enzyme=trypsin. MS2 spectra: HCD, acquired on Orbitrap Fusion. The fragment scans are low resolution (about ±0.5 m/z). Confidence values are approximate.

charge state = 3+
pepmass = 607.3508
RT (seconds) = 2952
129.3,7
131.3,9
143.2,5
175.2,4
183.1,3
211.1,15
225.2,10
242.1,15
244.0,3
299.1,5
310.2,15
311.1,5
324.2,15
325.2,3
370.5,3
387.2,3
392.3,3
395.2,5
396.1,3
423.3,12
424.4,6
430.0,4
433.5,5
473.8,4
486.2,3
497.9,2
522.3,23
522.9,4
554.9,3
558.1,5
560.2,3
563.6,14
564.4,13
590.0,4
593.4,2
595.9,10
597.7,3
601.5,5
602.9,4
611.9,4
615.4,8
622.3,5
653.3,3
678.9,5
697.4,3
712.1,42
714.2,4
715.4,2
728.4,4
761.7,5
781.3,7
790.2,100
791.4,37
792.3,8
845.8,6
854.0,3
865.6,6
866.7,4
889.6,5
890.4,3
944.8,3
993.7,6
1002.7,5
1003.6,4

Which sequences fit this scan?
{"LQGVSINDKHIEVIVR": "99%"}

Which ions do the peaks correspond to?
175.2 = y(1); 225.2 = b(2)-NH3; 242.1 = b(2); 299.1 = b(3); 486.2 = y(4); 554.9 = y(9) 2+; 611.9 = y(10) 2+; 615.4 = y(5); 712.1 = y(12) 2+; 728.4 = y(6); 790.2 = y(14) 2+; 854.0 = y(15) 2+; 865.6 = y(7); 866.7 = y(7) iso1; 993.7 = y(8)

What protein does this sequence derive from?
DNA-directed RNA polymerase subunit beta' (rpoC, A9W8N9), residues 1245 to 1260.

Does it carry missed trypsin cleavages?
1 in total, after K9.

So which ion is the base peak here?
Ion y(14) 2+ is the peak at m/z 790.2: the last 14 residues (GVSINDKHIEVIVR), charge 2+.